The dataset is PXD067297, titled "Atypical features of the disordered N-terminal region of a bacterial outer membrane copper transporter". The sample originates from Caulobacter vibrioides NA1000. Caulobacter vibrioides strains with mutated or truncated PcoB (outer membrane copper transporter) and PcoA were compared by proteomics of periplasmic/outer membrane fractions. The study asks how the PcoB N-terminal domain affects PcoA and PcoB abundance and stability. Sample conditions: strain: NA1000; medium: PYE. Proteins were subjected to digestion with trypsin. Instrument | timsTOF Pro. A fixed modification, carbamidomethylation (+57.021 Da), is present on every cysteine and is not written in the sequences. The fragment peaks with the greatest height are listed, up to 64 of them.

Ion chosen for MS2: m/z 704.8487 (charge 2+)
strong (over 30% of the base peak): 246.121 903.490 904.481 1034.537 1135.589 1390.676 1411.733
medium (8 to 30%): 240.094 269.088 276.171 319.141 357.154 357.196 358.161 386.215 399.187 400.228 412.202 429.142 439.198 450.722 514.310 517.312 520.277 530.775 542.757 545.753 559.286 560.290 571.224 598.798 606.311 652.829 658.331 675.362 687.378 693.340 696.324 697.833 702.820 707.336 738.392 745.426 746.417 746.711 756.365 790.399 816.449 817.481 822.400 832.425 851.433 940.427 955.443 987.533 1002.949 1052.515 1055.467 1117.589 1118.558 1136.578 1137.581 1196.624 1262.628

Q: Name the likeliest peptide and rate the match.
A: SWTMSADLLQTR
Estimated confidence: very strong, 99%

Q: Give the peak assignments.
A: {"276.171": "y2", "517.312": "y4", "745.426": "y6", "816.449": "y7", "903.490": "y8", "1034.537": "y9", "1135.589": "y10", "386.215": "y3-H2O", "400.228": "y7-NH3++", "1117.589": "y10-H2O", "1118.558": "y10-NH3", "559.286": "y10-H2O++", "652.829": "y11-NH3++", "357.154": "b3-H2O", "246.121": "a2"}